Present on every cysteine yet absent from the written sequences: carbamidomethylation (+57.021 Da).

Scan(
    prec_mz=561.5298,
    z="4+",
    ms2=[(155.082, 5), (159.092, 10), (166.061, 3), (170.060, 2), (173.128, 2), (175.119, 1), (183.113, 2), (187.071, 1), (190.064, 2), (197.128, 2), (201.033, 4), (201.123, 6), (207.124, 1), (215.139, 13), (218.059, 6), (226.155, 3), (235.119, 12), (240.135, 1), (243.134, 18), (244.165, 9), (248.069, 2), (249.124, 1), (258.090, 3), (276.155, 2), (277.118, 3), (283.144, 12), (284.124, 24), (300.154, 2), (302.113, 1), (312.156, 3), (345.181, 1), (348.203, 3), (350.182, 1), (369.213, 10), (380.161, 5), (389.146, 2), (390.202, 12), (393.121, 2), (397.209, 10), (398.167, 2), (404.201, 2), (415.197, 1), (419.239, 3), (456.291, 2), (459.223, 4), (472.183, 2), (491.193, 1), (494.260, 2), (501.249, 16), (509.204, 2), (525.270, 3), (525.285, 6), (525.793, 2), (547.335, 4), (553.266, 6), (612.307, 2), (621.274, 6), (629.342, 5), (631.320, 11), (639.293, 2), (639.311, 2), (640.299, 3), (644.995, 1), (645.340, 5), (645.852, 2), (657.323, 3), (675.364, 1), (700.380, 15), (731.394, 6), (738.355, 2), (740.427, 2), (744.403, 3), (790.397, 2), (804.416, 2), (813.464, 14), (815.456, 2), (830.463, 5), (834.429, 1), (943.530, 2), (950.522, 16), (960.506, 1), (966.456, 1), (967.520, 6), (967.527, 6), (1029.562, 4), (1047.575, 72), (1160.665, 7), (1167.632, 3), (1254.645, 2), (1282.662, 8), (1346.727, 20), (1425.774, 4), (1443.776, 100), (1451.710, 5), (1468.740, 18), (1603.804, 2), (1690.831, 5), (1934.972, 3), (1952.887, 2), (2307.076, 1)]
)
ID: LEFYSCPGEIPHLAKPCPK
How sure: 99%
Calculated monoisotopic mass: 2242.0915 Da
Precursor mass error: -0.6 ppm
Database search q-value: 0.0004
Order not fixed by the main ion series: L1-E2, G8-E9, P16-C17, P18-K19
Matched peaks: 155.082 int. PG, 187.071 int. GE, 207.124 int. PH-CO, 215.139 a(2), 226.155 y(2)-H2O, 235.119 int. PH, 243.134 b(2), 244.165 y(2), 248.069 int. SC, 249.124 int. EF-CO, 258.090 int. CP, 277.118 int. EF, 284.124 int. PGE, 300.154 int. GEI, 348.203 int. IPH, 390.202 b(3), 397.209 int. PGEI, 419.239 int. PHLA, 494.260 int. PGEIP, 501.249 y(4), 525.270 a(4), 547.335 int. PHLAK, 553.266 b(4), 629.342 y(5), 631.320 int. PGEIPH, 640.299 b(5), 700.380 y(6), 813.464 y(7), 950.522 y(8), 1047.575 y(9), 1160.665 y(10), 1346.727 y(12), 1425.774 y(13)-H2O, 1443.776 y(13), 1603.804 y(14), 1690.831 y(15)

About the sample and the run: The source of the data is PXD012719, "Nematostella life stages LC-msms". Taxonomy: Nematostella vectensis. Protease for the digest: trypsin. Spectrometer: Q Exactive. Multiply charged fragments may be listed at their singly charged m/z, since the data were charge-deconvoluted.